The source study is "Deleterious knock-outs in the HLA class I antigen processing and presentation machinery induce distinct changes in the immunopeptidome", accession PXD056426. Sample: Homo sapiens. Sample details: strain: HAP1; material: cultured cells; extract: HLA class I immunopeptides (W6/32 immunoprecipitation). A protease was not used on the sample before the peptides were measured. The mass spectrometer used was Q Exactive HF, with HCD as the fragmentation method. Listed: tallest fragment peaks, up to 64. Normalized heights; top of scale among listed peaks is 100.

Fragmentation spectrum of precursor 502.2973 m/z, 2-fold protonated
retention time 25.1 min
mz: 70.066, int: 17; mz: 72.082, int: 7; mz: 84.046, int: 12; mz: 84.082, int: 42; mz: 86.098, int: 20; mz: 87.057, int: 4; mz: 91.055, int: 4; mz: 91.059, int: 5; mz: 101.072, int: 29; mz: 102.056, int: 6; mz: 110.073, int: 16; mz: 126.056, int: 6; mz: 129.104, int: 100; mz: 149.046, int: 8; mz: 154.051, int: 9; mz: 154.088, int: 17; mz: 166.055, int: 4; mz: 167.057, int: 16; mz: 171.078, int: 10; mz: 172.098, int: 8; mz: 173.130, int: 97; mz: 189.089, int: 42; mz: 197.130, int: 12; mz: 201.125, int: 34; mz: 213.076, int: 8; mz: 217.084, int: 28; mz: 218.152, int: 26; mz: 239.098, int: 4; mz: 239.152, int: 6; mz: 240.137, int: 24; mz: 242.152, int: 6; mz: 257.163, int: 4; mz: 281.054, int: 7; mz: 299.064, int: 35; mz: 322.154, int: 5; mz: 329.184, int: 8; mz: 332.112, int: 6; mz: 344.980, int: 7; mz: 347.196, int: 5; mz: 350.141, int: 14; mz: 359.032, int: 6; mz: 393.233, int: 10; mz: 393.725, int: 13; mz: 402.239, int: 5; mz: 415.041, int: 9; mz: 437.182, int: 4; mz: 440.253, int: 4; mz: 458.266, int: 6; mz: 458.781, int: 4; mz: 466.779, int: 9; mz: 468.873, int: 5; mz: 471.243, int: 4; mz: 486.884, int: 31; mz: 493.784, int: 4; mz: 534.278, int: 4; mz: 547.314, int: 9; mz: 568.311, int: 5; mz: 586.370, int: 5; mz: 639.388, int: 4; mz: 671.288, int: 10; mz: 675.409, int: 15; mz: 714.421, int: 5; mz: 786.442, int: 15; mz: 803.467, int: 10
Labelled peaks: 173.13 -> a2 | 84.08 -> imm(K-NH3) | 201.13 -> b2 | 101.07 -> imm(Q) | 218.15 -> y2 | 86.10 -> imm(L/I) | 675.41 -> y6 | 786.44 -> b7 | 393.73 -> b7++ | 84.05 -> imm(E-H2O) | 393.23 -> y7-H2O++ | 803.47 -> y7 | 547.31 -> y5 | 329.18 -> b3 | 102.06 -> imm(E) | 458.27 -> internal KSIE | 347.20 -> y3 | 402.24 -> y7++ | 639.39 -> b6-H2O | 458.78 -> y8++ | 440.25 -> b4-NH3 | 493.78 -> precursor-NH3++
Candidate: SLQKSIEKA [0.99]
Molecular formula: C43H78N12O15
Theoretical neutral mass: 1002.5710 Da
Error: +9.0 ppm
Explained intensity: 41%
Cleavages seen: 6 of 8
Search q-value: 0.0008
Protein match: Meiotic nuclear division protein 1 homolog (MND1, Q9BWT6)
Protein's organism: Homo sapiens
Neutral mass: 1002.580 Da